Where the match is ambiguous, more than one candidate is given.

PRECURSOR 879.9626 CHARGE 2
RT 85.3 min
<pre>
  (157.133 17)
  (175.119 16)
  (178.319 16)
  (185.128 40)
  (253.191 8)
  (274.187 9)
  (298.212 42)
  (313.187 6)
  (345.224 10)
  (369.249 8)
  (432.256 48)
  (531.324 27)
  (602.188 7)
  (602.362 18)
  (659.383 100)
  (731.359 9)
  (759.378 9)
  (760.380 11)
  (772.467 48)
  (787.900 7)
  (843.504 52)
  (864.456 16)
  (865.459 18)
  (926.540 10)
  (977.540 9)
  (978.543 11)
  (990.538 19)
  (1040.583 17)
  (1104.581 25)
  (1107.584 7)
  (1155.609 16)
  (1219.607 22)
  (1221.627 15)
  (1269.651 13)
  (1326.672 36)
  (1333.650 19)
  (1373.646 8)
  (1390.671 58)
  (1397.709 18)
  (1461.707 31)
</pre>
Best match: ALLAGNDNM[+15.9949]ALGAVSAVR, 0.99
Modifications: oxidation on M9 | Matched intensity: 85% | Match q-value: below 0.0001
Explained peaks:
m/z 157.133: a2
m/z 175.119: y1
m/z 185.128: b2
m/z 274.187: y2
m/z 298.212: b3
m/z 313.187: internal-ALGA
m/z 345.224: y3
m/z 369.249: b4
m/z 432.256: y4
m/z 531.324: y5
m/z 602.362: y6
m/z 659.383: y7
m/z 731.359: y15(2+)
m/z 772.467: y8
m/z 787.900: y16(2+)
m/z 843.504: y9
m/z 926.540: y10-64
m/z 990.538: y10
m/z 1040.583: y11-64
m/z 1104.581: y11
m/z 1155.609: y12-64
m/z 1219.607: y12
m/z 1269.651: y13-64
m/z 1326.672: y14-64
m/z 1333.650: y13
m/z 1373.646: y14-17
m/z 1390.671: y14
m/z 1397.709: y15-64
m/z 1461.707: y15

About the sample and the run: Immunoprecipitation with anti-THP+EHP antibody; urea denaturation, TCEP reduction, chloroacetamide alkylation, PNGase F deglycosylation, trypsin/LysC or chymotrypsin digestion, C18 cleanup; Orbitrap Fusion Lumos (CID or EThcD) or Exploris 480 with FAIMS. Sample details: organism: Homo sapiens; method: Orbitrap Fusion Lumos, trypsin digest, EThcD. Protein digestion was performed with trypsin. Dissociation method: HCD.